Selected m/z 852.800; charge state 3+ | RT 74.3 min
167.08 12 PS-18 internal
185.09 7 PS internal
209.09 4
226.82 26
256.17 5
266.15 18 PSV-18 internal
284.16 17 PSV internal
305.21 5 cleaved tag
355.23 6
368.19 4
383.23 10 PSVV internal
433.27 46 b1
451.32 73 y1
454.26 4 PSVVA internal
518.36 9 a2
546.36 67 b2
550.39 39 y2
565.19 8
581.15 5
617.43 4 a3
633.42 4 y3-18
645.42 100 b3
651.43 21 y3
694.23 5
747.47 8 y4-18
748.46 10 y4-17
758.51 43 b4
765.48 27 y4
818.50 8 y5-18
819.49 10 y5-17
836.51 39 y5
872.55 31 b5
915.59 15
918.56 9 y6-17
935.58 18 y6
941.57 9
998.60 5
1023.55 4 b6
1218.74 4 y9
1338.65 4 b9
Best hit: (+304.21)-QIVLNC(+47.98)GEEPSVVANTVK(+304.21)
Posterior probability: 0.85
Runners-up: none
Modifications: a TMTpro tag on the N-terminus, trioxidation on C6 and a TMTpro tag on K18
Bond coverage: 13 of 17
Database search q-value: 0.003
Observed mass: 2555.378 Da
Residues the ladder does not order: G7-E9, P10-V12

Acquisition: The peptides come from proteins digested with trypsin. Instrument: Orbitrap Fusion Lumos.